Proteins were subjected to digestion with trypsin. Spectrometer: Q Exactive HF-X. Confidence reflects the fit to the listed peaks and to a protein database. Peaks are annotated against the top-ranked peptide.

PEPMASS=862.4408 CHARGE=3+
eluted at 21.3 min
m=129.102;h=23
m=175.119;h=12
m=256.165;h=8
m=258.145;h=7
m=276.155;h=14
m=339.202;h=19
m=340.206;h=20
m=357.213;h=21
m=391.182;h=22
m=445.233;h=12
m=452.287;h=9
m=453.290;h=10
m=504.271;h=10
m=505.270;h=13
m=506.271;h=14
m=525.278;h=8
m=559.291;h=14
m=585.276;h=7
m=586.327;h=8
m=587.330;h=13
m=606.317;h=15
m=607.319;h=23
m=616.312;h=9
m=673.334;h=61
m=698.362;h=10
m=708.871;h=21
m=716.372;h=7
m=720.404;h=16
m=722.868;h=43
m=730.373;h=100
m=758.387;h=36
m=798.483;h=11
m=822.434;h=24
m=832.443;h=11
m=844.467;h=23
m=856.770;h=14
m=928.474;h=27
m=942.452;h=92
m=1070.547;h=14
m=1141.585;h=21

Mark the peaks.
y1 (175.119); y6 (730.373); y8 (942.452); y9 (1070.547); y10 (1141.585); b5 (525.278); b8 (832.443); b9++ (445.233); b11++ (559.291); b13++ (616.312); b14++ (673.334); b15++ (722.868); b16++ (758.387); b17++ (822.434); b19++ (928.474); parent-NH3+++ (856.770)

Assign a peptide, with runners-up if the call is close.
ARAPELGHGVEGGNVAKPDPEVTER 99%

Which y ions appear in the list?
y1, y6, y8, y9 and y10.

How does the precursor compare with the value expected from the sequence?
Since the calculated m/z is 862.4404, the error works out to +0.5 ppm.